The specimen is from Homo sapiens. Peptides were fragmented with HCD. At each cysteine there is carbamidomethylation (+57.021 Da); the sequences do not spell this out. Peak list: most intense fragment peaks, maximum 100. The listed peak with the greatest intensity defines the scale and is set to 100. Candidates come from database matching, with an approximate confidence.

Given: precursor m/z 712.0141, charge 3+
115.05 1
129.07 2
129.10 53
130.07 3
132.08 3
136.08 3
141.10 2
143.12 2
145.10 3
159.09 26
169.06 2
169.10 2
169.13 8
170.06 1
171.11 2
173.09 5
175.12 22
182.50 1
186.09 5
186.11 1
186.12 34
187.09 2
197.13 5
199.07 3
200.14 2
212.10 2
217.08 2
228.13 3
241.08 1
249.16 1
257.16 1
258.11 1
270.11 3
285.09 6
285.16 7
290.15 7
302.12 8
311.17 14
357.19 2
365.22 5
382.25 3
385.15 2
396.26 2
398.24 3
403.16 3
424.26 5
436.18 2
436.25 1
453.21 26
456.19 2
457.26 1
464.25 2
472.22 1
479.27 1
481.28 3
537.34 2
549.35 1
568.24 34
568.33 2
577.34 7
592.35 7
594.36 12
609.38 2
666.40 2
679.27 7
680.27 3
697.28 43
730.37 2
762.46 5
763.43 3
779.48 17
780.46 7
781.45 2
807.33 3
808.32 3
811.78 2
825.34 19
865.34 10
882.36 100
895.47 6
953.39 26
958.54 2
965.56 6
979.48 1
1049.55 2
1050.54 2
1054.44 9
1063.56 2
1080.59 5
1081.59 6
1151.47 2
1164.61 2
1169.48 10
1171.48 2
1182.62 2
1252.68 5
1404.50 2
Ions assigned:
- 175.12: y1 +R
- 290.15: y2 +D
- 453.21: y3 +Y
- 568.24: y4 +D
- 697.28: y5 +E
- 825.34: y6 +Q
- 882.36: y7 +G
- 953.39: y8 +A
- 1054.44: y9 +T
- 1169.48: y10 +D
- 186.12: b2 +GK
- 382.25: b4 +PV
- 609.38: b6 +NL
- 666.40: b7 +G
- 779.48: b8 +L
- 965.56: b9 +W
- 1080.59: b10 +D
- 1252.68: b12 +TA
- 436.18: y3-NH3
- 679.27: y5-H2O
- 807.33: y6-H2O
- 808.32: y6-NH3
- 865.34: y7-NH3
- 1151.47: y10-H2O
- 169.10: b2-NH3
- 365.22: b4-NH3
- 592.35: b6-NH3
- 762.46: b8-NH3
- 1063.56: b10-NH3
- 1164.61: b11-NH3
- 129.07: internal AG
- 143.12: internal LG-CO
- 145.10: internal TA-CO
- 169.13: internal PV-CO
- 171.11: internal LG
- 173.09: internal TA
- 186.09: internal GQ
- 197.13: internal PV
- 199.07: internal DT-H2O
- 200.14: internal NL-CO
- 217.08: internal DT
- 228.13: internal NL
- 258.11: internal QE
- 285.16: internal NLG
- 302.12: internal WD
- 311.17: internal PVN
- 357.19: internal GLW
- 385.15: internal WDT-H2O
- 398.24: internal NLGL
- 403.16: internal WDT
- 424.26: internal PVNL
- 472.22: internal GLWD
- 481.28: internal PVNLG
- 594.36: internal PVNLGL
- 136.08: imm(Y)
- 159.09: imm(W)
- 1081.59: b10 iso1
Best match: GKPVNLGLWDTAGQEDYDR [strong, 95%]
Modifications: none; Theoretical neutral mass: 2133.0127 Da; Error: +3.6 ppm; Bond coverage: 15 of 18; Neutral mass: 2133.020 Da